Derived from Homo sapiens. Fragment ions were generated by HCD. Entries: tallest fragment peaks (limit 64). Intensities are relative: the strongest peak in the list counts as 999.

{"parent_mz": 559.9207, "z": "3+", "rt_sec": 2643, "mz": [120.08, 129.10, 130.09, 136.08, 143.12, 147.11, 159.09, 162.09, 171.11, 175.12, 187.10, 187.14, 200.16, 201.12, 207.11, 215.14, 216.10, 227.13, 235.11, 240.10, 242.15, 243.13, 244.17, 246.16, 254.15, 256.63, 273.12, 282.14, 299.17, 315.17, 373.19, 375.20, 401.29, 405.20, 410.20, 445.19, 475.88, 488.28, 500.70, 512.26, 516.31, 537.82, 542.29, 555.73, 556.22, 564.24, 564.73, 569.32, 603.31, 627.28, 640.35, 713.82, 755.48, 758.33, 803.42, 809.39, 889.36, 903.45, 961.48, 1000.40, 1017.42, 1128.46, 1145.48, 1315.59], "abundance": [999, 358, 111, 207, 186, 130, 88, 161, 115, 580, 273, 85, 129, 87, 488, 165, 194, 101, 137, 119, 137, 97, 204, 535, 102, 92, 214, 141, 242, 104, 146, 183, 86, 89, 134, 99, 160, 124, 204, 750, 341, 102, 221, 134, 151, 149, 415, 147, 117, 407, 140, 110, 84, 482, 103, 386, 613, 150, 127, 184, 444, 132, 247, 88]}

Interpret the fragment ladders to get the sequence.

A neutral mass of 1676.740 Da follows from the precursor at m/z 559.9207 with charge 3+.

y series read C-terminus first; origin at water plus a proton (19.018):
y1 175.12: +156.10 = R
y2 246.16: +71.04 = A
y3 375.20: +129.04 = E
y4 512.26: +137.06 = H
y5 627.28: +115.02 = D
y6 758.33: +131.05 = M
y7 889.36: +131.03 = M
y8 1017.42: +128.06 = Q
y9 1145.48: +128.06 = Q
y11 1315.59: +170.11 = a gap, perhaps A + V, or G + L/I
Remaining mass between the last y ion and MH+: 362.16 = an open gap

The steps fix <362.16><170.11>QQMMDHEAR, where a mass stands for residues that they leave open.

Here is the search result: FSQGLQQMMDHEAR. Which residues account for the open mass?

FSQ weighs 362.159, for the gap of 362.16.
GL weighs 170.106, for the gap of 170.11.
Total: 1676.740 Da calculated, 1676.740 Da from the precursor.

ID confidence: 0.99
Interpreted peaks:
120.08,F immonium
143.12,internal GL-CO
171.11,internal GL
175.12,y1
207.11,a2
216.10,internal SQ
235.11,b2
242.15,internal LQ
246.16,y2
256.63,y4++
273.12,internal SQG
299.17,internal QGL
375.20,y3
445.19,y7++
500.70,y8-NH3++
512.26,y4
564.24,y9-H2O++
564.73,y9-NH3++
627.28,y5
713.82,y12-NH3++
758.33,y6
889.36,y7
1000.40,y8-NH3
1017.42,y8
1128.46,y9-NH3
1145.48,y9
1315.59,y11